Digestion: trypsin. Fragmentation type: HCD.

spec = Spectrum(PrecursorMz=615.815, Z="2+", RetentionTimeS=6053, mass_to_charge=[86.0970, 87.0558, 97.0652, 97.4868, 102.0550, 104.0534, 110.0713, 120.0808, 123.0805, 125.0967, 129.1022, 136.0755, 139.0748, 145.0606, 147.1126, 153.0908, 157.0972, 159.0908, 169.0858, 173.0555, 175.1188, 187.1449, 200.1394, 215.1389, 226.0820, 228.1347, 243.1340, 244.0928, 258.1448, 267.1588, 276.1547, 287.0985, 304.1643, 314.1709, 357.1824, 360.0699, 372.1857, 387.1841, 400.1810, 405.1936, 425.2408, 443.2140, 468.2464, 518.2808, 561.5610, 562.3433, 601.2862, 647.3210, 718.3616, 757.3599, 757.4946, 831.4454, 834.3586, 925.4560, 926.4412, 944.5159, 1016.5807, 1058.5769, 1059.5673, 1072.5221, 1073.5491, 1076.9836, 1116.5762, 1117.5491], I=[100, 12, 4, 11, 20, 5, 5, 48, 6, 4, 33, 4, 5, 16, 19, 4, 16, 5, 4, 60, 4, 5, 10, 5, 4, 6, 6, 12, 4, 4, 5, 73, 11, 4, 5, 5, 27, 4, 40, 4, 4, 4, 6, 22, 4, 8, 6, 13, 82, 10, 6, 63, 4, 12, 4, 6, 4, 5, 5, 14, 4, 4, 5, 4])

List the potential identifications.
1. [+43.0058]-ENLIAELEEK, probability 99%

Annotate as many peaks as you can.
* 86.0970 = imm(L/I)
* 87.0558 = imm(N)
* 102.0550 = imm(E)
* 129.1022 = y1-H2O
* 145.0606 = a1
* 147.1126 = y1
* 173.0555 = b1
* 200.1394 = int(NL-CO)
* 215.1389 = int(EL-CO)
* 228.1347 = int(NL)
* 243.1340 = int(EL)
* 258.1448 = y2-H2O
* 276.1547 = y2
* 287.0985 = b2
* 314.1709 = int(IAE)
* 372.1857 = a3
* 387.1841 = y3-H2O
* 400.1810 = b3
* 405.1936 = y3
* 443.2140 = int(AELE)
* 518.2808 = y4
* 647.3210 = y5
* 718.3616 = y6
* 831.4454 = y7
* 1058.5769 = y9